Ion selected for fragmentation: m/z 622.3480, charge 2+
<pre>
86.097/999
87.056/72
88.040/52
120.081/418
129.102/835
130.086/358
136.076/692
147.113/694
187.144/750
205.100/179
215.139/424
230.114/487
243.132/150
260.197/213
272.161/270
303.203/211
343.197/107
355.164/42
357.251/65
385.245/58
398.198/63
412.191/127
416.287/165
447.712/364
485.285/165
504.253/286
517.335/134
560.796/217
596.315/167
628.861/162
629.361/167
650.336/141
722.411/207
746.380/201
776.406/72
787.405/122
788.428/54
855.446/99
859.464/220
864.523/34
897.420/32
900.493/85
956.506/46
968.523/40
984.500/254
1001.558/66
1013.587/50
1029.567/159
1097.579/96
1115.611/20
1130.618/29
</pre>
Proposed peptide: LEVDRLEELK
Chance of being right: 65%
Also possible: anything else (35%)
Peak assignments:
imm. L/I: 86.10
imm. D: 88.04
y1-H2O: 129.10
y1-NH3: 130.09
y1: 147.11
a2: 215.14
b2: 243.13
y2: 260.20
b5-NH3: 596.32
b7: 855.45
a8: 956.51
b8: 984.50
y8: 1001.56
b9: 1097.58
y9: 1130.62
Likely interfering peptide: TLGIISQASTPR, 2+, precursor 622.35. Ions: b3 272.16, b4 385.25, y7 746.38, y8 859.46, y10 1029.57

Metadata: Sample: Mus musculus. Conditions of this sample: material: nuclear extract; extract: GFP-trap immunoprecipitate. Proteolytic enzyme: trypsin. Spectra from Q Exactive HF-X, fragmentation method HCD.